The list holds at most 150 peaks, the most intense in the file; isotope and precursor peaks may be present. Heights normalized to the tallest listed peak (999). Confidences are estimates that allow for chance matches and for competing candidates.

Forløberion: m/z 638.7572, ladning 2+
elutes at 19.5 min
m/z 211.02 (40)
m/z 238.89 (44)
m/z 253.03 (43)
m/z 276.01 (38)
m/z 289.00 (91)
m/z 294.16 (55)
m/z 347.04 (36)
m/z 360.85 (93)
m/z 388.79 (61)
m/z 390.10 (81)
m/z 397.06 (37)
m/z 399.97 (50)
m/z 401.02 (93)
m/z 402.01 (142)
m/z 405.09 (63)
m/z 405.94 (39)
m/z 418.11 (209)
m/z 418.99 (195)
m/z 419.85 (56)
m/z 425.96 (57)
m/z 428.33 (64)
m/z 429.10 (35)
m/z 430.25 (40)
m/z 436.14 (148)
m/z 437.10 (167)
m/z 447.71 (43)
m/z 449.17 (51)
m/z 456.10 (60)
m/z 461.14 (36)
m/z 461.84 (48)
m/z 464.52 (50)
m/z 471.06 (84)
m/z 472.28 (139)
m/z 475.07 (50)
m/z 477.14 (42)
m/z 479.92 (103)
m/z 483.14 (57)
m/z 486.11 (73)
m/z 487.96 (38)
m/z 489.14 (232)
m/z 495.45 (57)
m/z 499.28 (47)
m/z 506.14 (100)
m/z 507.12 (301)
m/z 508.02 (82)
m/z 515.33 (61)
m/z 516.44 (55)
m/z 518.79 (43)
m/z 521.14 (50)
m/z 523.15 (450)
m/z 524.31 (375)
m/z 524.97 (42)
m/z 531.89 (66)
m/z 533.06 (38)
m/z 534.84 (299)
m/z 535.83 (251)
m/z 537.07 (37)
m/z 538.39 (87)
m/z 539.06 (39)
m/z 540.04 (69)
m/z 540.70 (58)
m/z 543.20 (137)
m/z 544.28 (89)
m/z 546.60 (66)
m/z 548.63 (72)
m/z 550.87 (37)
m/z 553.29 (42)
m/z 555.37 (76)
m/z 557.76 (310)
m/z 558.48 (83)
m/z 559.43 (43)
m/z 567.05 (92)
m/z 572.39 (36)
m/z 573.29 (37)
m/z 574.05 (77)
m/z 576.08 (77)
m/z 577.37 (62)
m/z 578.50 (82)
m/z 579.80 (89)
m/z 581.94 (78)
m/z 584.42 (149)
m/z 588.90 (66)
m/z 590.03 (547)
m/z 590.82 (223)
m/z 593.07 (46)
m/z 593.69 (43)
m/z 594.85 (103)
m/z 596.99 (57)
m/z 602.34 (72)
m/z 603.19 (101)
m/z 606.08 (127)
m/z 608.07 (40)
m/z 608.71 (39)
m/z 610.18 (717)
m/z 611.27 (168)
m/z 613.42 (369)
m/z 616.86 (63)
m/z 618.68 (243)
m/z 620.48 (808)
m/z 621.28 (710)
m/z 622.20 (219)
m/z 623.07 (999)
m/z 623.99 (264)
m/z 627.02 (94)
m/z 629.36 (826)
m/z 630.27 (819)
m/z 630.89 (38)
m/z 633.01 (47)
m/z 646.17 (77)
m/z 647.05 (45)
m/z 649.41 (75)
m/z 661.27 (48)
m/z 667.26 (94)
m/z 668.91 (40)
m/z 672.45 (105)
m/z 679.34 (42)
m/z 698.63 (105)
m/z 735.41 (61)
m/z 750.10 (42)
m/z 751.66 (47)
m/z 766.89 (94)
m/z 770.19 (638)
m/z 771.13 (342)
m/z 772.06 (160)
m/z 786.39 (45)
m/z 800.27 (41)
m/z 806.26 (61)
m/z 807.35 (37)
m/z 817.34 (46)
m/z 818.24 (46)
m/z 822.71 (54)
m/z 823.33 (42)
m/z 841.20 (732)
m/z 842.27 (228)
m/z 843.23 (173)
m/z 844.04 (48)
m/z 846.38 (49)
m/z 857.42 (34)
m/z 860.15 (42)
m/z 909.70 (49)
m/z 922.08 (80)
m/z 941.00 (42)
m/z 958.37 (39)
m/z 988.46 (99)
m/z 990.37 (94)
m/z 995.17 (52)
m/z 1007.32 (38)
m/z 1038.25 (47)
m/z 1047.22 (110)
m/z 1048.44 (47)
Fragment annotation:
y(2): 276.01
b(4): 289.00
b(5)-H2O or y(3)-H2O: 418.11
y(3) or b(5): 436.14
b(6)-H2O: 489.14
y(4)-NH3: 506.14
b(6): 507.12
b(6) iso1: 508.02
y(4): 523.15
y(9) 2+: 538.39
y(5): 610.18
y(5) iso1: 611.27
precursor-H2O 2+: 629.36
b(7): 667.26
y(6): 770.19
y(6) iso1: 771.13
y(7): 841.20
y(7) iso1: 842.27
y(8): 988.46
Suggested sequence: SGGSFAC(+57.02)SSC(+57.02)TR (confidence 0.99)
PTMs: carbamidomethylation on C7 and carbamidomethylation on C10
Elemental formula: C48H77N17O20S2
Calculated monoisotopic mass: 1275.4972 Da
Share of listed intensity explained: 28%
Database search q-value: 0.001

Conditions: The protease here was trypsin. Fragmentation technique: CID. Fragment masses are of low resolution, good to about 0.5 m/z.